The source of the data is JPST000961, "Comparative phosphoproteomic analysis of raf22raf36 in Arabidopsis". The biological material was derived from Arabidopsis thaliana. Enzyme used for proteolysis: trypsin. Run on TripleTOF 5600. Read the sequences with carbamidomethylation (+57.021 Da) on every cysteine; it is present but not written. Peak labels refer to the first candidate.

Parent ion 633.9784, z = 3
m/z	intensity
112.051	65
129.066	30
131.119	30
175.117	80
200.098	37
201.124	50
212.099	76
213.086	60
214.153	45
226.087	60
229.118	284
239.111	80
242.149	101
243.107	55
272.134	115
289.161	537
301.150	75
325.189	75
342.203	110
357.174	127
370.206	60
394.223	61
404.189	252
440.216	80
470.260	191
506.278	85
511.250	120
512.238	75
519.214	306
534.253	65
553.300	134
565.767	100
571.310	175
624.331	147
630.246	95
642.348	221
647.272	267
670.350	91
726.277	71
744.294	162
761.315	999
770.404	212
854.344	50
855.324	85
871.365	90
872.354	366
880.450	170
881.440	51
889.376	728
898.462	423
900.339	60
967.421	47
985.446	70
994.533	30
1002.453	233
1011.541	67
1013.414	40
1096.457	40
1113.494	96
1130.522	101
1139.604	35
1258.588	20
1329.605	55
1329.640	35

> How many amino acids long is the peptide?
16 residues.

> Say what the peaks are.
175.117 (y1), 289.161 (y2), 404.189 (y3), 519.214 (y4), 647.272 (y5), 761.315 (y6), 889.376 (y7), 1002.453 (y8), 1130.522 (y9), 565.767 (y9²⁺), 1258.588 (y10), 1329.605 (y11), 229.118 (b2), 342.203 (b3), 470.260 (b4), 571.310 (b5), 642.348 (b6), 770.404 (b7), 898.462 (b8), 1011.541 (b9), 1139.604 (b10), 272.134 (y2-NH3), 630.246 (y5-NH3), 744.294 (y6-NH3), 871.365 (y7-H2O), 872.354 (y7-NH3), 985.446 (y8-NH3), 1113.494 (y9-NH3), 553.300 (b5-H2O), 624.331 (b6-H2O), 880.450 (b8-H2O), 881.440 (b8-NH3), 994.533 (b9-NH3), 201.124 (a2), 214.153 (LQ-CO internal), 242.149 (LQ internal), 243.107 (QN internal), 301.150 (QTA internal), 357.174 (DLQ internal), 370.206 (QQL internal)

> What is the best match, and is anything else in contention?
IDLQTAQQLQNQDDNR
How sure: 0.99
Close rivals: -